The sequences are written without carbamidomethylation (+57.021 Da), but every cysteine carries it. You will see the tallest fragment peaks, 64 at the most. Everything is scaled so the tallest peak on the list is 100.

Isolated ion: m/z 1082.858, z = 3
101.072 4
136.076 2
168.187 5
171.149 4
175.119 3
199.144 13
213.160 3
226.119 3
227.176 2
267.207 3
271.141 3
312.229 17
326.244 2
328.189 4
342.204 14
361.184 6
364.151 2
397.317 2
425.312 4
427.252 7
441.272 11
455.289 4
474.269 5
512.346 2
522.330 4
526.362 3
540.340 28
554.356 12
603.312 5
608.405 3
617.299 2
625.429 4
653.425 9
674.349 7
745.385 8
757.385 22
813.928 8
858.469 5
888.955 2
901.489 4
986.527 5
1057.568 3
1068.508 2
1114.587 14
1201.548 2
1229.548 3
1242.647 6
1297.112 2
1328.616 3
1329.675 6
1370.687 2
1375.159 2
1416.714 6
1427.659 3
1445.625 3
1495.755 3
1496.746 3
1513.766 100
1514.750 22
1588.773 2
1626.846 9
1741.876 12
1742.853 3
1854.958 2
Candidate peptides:
- AAQAGVGVGDWVLYIDGESTGTMTHIEAQNR (60%)
Neutral mass: 3245.552 Da
Fragment annotation: [(101.072, "imm Q"), (136.076, "imm Y"), (175.119, "y1"), (271.141, "b3"), (617.299, "y5"), (1068.508, "y19^2+"), (1297.112, "y23^2+"), (1370.687, "b14-NH3"), (1375.159, "y25^2+"), (1427.659, "y13-H2O")]
Probable second peptide in the scan: VVLLDLPSSQGAQLAAELGER/2 at m/z 1083.59, with b2 199.144, b3 312.229, y3 361.184, b4 425.312, y4 474.269, b5 540.340, y5 603.312, b6 653.425, y6 674.349, y7 745.385, y8 858.469, y9 986.527, y10 1057.568, y11 1114.587, y12 1242.647, y13 1329.675, y14 1416.714, y15 1513.766, y16 1626.846, y17 1741.876, y18 1854.958

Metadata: Conditions of this sample: organism: Gallus gallus; fraction: high-pH fraction 7. The proteins had been digested by trypsin. The fragmentation method was HCD, and the measurements were made on Q Exactive.